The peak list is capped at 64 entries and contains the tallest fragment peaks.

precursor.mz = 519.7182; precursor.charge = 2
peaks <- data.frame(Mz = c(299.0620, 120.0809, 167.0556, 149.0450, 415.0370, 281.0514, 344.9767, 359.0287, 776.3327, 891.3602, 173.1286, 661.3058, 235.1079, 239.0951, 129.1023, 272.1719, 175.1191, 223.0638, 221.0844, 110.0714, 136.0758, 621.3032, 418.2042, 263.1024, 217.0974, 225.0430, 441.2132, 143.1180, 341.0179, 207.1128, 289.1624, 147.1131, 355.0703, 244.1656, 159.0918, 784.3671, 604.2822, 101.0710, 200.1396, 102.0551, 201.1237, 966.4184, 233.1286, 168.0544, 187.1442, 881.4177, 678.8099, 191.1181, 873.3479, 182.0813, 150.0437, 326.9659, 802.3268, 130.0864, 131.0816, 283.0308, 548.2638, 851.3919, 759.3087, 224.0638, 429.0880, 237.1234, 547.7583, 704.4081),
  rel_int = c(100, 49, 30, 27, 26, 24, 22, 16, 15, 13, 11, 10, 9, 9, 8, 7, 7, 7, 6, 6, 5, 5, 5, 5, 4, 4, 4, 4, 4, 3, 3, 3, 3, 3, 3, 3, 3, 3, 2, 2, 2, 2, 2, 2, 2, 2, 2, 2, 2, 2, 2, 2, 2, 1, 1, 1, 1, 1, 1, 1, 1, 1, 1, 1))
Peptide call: FDDGWENR
Certainty: 99%
PTMs: none
Elemental formula: C45H59N13O16
Precursor mass error: +1.5 ppm
Share of listed intensity explained: 25%
Cleavages seen: 7 of 7
Order not shown by the fragments: none
Explained peaks:
175.12 → y(1)
289.16 → y(2)
418.20 → y(3)
604.28 → y(4)
661.31 → y(5)
776.33 → y(6)
891.36 → y(7)
263.10 → b(2)
759.31 → y(6)-NH3
873.35 → y(7)-H2O
235.11 → a(2)
102.06 → imm E
120.08 → imm F
159.09 → imm W

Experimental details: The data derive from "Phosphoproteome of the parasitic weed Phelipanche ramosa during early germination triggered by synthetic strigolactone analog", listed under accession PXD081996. Conditions of this sample: organism: Phelipanche ramosa; material: seeds. Protease for the digest: trypsin. Instrument = Orbitrap Exploris 240; fragmentation = HCD.